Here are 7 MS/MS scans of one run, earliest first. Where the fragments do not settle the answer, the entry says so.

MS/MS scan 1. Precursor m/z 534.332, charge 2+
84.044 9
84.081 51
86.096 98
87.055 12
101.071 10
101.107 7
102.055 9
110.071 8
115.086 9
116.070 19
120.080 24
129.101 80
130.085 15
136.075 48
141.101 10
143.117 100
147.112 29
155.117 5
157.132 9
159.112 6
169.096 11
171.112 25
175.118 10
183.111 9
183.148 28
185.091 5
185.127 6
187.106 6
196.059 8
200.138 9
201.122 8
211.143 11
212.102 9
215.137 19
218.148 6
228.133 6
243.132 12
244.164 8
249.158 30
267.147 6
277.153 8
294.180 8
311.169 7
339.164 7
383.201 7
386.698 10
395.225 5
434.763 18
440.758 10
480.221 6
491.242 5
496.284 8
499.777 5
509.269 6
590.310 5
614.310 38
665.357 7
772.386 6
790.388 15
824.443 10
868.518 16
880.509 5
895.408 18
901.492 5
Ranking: {"KAPNVINIAK": "high, 90%"}
Explained intensity: 36% | Bond coverage: 3 of 9
What each peak is: y1 147.11; y2 218.15; y8 868.52; y8 2+ 434.76; b2 200.14; y1-H2O 129.10; y1-NH3 130.09; y2-NH3 201.12; b2-NH3 183.11; a1 101.11; int(PNV) 311.17; immonium K-NH3 84.08; immonium L/I 86.10; immonium N 87.06

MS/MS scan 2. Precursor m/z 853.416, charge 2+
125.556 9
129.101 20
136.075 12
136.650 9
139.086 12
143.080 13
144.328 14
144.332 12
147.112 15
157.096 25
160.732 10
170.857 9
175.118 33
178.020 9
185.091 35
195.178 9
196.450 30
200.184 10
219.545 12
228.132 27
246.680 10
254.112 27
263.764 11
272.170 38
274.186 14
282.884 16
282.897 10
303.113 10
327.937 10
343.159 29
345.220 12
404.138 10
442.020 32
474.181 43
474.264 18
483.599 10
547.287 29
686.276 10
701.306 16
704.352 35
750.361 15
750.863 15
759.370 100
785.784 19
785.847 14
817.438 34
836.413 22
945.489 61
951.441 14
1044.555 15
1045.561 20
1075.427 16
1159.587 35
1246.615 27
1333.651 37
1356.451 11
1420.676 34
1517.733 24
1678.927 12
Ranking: {"STPSSSDVQLTEEAVR": "very high, 99%"}
Explained intensity: 54% | Bond coverage: 13 of 15
What each peak is: y1 175.12; y2 274.19; y3 345.22; y4 474.26; y6 704.35; y7 817.44; y8 945.49; y9 1044.56; y10 1159.59; y11 1246.62; y12 1333.65; y13 1420.68; y14 1517.73; y14 2+ 759.37; y14-H2O 2+ 750.36; y14-NH3 2+ 750.86; int(PS-CO) 157.10; int(PS) 185.09; int(VQ) 228.13; int(DVQ) 343.16; int(PSSSD) 474.18

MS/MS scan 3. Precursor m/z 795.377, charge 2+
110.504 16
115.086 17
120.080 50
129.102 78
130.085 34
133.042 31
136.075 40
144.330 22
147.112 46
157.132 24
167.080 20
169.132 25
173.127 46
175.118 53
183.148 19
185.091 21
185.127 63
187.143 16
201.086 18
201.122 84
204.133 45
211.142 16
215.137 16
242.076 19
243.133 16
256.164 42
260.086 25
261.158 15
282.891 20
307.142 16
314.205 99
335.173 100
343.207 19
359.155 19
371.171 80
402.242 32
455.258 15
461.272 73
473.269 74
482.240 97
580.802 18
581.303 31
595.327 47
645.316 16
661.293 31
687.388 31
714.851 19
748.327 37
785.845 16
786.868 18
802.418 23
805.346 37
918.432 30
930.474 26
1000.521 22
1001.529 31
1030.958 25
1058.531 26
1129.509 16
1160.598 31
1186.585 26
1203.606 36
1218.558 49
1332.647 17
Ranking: {"DSGVLEQLSPEQC(cam)K": "high, 90%"}
Explained intensity: 15% | Bond coverage: 6 of 13
What each peak is: y1 147.11; y2 307.14; y5 661.29; y6 748.33; b3 260.09; b4 359.16; y1-H2O 129.10; y1-NH3 130.09; b3-H2O 242.08; immonium C(cam) 133.04

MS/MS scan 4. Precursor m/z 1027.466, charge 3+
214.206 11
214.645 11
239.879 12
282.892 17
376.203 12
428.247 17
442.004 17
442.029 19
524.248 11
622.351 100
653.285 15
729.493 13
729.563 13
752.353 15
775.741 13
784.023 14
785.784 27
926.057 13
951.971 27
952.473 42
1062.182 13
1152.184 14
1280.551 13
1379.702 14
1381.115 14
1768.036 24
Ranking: {"GEGSQMMAEEQPPSNQEVSEEALPPPPSK": "low, 60%"}
What each peak is: y4 428.25; y6 622.35; y13 1379.70; y18 2+ 951.97; int(PPSNQ) 524.25; int(PPSNQE) 653.29; y18 2+ 13C 952.47

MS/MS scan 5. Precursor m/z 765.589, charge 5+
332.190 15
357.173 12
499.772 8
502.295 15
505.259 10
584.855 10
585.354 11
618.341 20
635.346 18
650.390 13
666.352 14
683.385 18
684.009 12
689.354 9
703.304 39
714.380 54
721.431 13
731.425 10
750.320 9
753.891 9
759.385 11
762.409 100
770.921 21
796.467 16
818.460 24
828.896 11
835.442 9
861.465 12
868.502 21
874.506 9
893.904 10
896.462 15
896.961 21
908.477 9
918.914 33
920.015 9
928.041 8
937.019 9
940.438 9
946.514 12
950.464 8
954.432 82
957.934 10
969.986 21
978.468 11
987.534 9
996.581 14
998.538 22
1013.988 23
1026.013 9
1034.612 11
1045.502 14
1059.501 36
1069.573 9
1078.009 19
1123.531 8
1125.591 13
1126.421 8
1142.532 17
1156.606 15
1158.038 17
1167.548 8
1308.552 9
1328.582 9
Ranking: {"IKPHIFFDDQMFHIEGAQELGTISAHVPYGIGQK": "high, 90%"}
Explained intensity: 34% | Bond coverage: 13 of 33
What each peak is: y3 332.19; y5 502.30; y7 762.41; y10 1069.57; y11 1156.61; y12 2+ 635.35; y14 2+ 714.38; y15 2+ 770.92; y16 2+ 835.44; b8 998.54; b8 2+ 499.77; b13 2+ 828.90; b16 2+ 978.47; b17 2+ 1013.99; b18 2+ 1078.01; b19 2+ 1142.53

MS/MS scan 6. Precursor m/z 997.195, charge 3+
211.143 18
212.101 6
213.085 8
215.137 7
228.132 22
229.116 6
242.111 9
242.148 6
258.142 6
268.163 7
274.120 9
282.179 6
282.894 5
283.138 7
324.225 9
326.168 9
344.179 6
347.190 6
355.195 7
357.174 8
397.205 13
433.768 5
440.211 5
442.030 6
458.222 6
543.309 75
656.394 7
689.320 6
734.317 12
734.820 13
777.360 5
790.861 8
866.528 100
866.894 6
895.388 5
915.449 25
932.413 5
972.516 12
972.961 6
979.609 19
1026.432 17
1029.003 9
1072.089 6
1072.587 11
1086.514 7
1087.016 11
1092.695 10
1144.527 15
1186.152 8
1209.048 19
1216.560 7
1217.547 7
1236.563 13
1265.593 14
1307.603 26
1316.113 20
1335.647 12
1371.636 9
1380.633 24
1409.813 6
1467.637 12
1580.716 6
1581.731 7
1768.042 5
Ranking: {"LDMSPVHDMPLAC(cam)LSTELIPLIPVAEK": "high, 90%"}
Explained intensity: 56% | Bond coverage: 13 of 26
What each peak is: y3 347.19; y5 543.31; y6 656.39; y8 866.53; y8 2+ 433.77; y9 979.61; y10 1092.70; y13 1409.81; b2 229.12; b8 895.39; b9 1026.43; b11 1236.56; b12 1307.60; b13 1467.64; b13 2+ 734.32; b14 1580.72; b14 2+ 790.86; y2-H2O 258.14; int(PL) 211.14; int(PVA) 268.16; int(C(cam)L) 274.12; int(PLA) 282.18; int(LIP) 324.23; int(TEL-H2O) 326.17; int(TEL) 344.18; int(PVAE) 397.21; b13 2+ 13C 734.82; b14 13C 1581.73

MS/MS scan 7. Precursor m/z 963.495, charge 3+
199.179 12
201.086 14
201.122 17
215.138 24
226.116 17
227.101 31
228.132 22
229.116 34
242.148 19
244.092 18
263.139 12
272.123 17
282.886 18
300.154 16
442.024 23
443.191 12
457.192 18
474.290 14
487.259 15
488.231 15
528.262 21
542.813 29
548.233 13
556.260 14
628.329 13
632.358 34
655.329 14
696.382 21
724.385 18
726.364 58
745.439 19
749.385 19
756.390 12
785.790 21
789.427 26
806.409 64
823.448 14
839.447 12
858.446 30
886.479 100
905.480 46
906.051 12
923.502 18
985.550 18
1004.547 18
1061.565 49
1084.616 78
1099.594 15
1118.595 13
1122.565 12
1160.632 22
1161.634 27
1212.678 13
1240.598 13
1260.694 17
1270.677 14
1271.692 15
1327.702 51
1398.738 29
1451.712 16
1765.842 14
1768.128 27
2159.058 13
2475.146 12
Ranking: {"EAAMSSLMEVTLQVAGDAPEILSADLVK": "high, 90%"}
Explained intensity: 24% | Bond coverage: 9 of 27
What each peak is: y4 474.29; y6 632.36; y7 745.44; y10 1084.62; y10 2+ 542.81; y12 1270.68; y13 1327.70; y14 1398.74; b2 201.09; b3 272.12; int(VAG) 228.13; int(AGD) 244.09; int(ADL) 300.15

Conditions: The origin of the sample is Sparus aurata. Experimental condition: material: skin mucus; treatment: repeated net-handling. Proteins were cut into peptides with trypsin. The instrument was Q Exactive.